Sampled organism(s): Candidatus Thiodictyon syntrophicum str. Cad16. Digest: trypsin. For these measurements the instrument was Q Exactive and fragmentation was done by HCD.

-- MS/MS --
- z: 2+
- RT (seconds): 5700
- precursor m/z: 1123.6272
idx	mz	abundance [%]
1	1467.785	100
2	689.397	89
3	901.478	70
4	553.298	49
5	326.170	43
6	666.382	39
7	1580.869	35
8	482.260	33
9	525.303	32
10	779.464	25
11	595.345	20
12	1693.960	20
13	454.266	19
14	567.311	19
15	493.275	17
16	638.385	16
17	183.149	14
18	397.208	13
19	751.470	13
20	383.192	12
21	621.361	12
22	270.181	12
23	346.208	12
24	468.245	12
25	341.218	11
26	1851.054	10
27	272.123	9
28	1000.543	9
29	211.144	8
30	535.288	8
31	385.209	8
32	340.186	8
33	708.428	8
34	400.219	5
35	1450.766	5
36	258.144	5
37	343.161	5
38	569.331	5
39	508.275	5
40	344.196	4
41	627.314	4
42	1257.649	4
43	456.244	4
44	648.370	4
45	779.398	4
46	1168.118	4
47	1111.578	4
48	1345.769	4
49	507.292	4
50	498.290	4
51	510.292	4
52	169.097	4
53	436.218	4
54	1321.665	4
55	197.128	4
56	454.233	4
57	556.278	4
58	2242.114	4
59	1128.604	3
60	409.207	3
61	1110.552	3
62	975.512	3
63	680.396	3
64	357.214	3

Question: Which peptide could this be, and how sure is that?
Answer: APLDGVILPLEQVPDPVFAQK - confident

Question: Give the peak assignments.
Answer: 169.097 [b_2], 183.149 [int PL-CO], 197.128 [int VP], 211.144 [int PL], 258.144 [y_2-NH3], 270.181 [int GVI], 272.123 [int DGV], 326.170 [int PLD], 340.186 [int PLE], 344.196 [int PVF], 346.208 [y_3], 383.192 [int PLDG], 385.209 [int LDGV], 397.208 [b_4], 409.207 [int VPDP], 436.218 [b_5-H2O], 454.233 [b_5], 468.245 [int PLEQ], 482.260 [int PLDGV], 493.275 [y_4], 525.303 [a_6], 535.288 [b_6-H2O], 553.298 [b_6], 556.278 [int PDPVF], 567.311 [int PLEQV], 595.345 [int PLDGVI], 627.314 [int PDPVFA], 638.385 [a_7], 648.370 [b_7-H2O], 666.382 [b_7], 689.397 [y_6], 751.470 [a_8], 779.464 [b_8], 901.478 [y_8], 1000.543 [y_9], 1111.578 [y_10-NH3], 1128.604 [y_10], 1257.649 [y_11], 1345.769 [b_13], 1450.766 [y_13-NH3], 1467.785 [y_13], 1580.869 [y_14], 1693.960 [y_15]

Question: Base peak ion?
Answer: For m/z 1467.785, the assignment is y_13: the last 13 residues (PLEQVPDPVFAQK), charge 1+.

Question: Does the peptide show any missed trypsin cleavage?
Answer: There are none.

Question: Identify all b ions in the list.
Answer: b2, b4, b5, b6, b7, b8 and b13.

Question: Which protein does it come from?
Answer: phosphoenolpyruvate--protein phosphotransferase (THSYN_16765, A0A2K8UBK4), residues 8 to 28.